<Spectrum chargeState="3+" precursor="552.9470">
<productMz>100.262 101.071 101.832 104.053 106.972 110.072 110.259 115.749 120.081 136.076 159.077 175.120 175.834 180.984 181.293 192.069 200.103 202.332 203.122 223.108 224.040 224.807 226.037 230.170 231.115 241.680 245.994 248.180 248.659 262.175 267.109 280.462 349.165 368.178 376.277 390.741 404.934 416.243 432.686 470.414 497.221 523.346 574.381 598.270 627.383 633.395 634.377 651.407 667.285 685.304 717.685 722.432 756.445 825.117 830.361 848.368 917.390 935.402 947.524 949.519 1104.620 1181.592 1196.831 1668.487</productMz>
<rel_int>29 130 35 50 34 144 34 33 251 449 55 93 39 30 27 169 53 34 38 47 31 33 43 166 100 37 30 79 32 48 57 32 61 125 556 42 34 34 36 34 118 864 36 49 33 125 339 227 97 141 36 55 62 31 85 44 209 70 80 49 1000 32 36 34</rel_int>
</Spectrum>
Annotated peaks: 101.071 is imm(Q), 104.053 is imm(M), 110.072 is imm(H), 120.081 is imm(F), 136.076 is imm(Y), 159.077 is internal-SA, 200.103 is internal-AQ, 203.122 is a2, 230.170 is tag ion, 231.115 is b2, 262.175 is y2++, 267.109 is internal-HE, 368.178 is b3, 376.277 is y1, 497.221 is b4, 523.346 is y2, 598.270 is b5, 633.395 is y3-H2O, 634.377 is y3-NH3, 651.407 is y3, 667.285 is b6-H2O, 685.304 is b6, 722.432 is y4, 830.361 is b7-H2O, 848.368 is b7, 917.390 is b8-H2O, 935.402 is b8
Ranking:
1) MVHETSYSAQFK[+229.1629] (confidence 0.99)
Modifications: a TMT 6/10/11-plex tag on K12
Mass error: +0.7 ppm
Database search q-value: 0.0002
Species: Mus musculus
Neutral mass: 1655.819 Da
Stretches of unproven order: M1-V2

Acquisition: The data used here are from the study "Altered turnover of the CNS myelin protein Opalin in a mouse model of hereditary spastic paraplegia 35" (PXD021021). Species sampled: Mus musculus. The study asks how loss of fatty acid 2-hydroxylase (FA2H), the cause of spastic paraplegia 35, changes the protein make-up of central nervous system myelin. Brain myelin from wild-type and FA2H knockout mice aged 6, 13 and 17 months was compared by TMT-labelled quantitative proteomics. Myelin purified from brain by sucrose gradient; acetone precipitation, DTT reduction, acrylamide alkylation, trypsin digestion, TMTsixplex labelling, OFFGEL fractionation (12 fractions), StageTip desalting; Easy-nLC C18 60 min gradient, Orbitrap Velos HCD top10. The sample: material: brain myelin; mixed conditions: wild type and FA2H knockout at 6, 13 and 17 months. Digested with trypsin. Mass spectrometer: LTQ Orbitrap Velos. Where isotope peaks gave a fragment's charge, it was converted to its singly charged m/z.